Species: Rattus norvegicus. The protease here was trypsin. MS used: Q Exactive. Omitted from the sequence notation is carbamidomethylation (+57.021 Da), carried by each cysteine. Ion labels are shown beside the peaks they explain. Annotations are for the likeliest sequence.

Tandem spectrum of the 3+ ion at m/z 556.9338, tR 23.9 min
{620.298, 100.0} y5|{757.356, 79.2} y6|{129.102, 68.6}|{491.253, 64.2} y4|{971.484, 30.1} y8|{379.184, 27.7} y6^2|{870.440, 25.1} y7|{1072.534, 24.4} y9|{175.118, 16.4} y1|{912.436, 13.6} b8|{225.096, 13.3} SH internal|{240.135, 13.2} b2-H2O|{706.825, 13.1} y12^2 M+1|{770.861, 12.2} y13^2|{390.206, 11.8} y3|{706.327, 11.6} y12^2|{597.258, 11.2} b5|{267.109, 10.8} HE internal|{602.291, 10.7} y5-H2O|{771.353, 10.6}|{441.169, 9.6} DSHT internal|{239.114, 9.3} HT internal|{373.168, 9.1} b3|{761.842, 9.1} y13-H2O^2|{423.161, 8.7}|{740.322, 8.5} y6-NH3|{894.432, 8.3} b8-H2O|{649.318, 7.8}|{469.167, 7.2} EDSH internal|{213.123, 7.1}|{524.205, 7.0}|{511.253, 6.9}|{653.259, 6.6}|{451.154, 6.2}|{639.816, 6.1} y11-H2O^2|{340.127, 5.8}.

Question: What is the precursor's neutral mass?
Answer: Subtract 1.00728 from the m/z and multiply the result by 3: 1667.780 Da.

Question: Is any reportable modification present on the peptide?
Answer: No, none.

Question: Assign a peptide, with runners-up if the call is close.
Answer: KEDSHTTLHETTNR - confident, 99%